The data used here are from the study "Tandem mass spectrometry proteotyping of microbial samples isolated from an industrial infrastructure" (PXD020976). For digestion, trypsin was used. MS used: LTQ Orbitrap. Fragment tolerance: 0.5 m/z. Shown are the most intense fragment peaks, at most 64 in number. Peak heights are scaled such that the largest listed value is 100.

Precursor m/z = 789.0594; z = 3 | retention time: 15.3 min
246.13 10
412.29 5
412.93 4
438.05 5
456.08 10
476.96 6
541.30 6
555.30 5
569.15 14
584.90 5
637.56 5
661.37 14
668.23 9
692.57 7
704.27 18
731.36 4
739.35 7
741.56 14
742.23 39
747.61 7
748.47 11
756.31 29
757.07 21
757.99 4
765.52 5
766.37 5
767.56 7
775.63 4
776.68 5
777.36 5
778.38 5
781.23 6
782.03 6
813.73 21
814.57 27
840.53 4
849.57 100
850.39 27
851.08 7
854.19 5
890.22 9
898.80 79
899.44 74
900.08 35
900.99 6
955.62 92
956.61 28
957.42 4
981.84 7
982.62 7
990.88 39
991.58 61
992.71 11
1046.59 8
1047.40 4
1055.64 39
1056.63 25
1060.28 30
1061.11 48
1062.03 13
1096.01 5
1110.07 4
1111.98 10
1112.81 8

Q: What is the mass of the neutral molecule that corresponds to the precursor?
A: 2364.156 Da, i.e. (m/z − 1.00728) × 3.

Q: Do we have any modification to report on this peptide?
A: The answer is no.

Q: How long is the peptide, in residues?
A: The peptide is 21 residues long.

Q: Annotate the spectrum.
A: 246.13 = y2, 412.29 = y6++, 456.08 = b5 or y11-H2O+++, 569.15 = b6, 584.90 = y9++, 661.37 = y17+++, 668.23 = b7, 692.57 = y11++, 704.27 = y18+++, 739.35 = b8, 756.31 = y12++, 813.73 = y13++, 849.57 = y14++, 898.80 = y15++, 955.62 = y16++, 990.88 = y17++, 1055.64 = y18++, 1060.28 = b19++, 1096.01 = b20++, 1111.98 = y19++

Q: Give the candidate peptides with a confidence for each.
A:
* AALEAIVADQSKSEEERYEAR (confidence 99%)

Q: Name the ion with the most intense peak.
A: m/z 849.57 is y14++: the last 14 residues (ADQSKSEEERYEAR), charge 2+.

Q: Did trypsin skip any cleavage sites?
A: Yes: after K12 and R17 (2 in all).

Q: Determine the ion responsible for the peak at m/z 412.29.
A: The ion y6++ accounts for m/z 412.29: the last 6 residues (ERYEAR), charge 2+.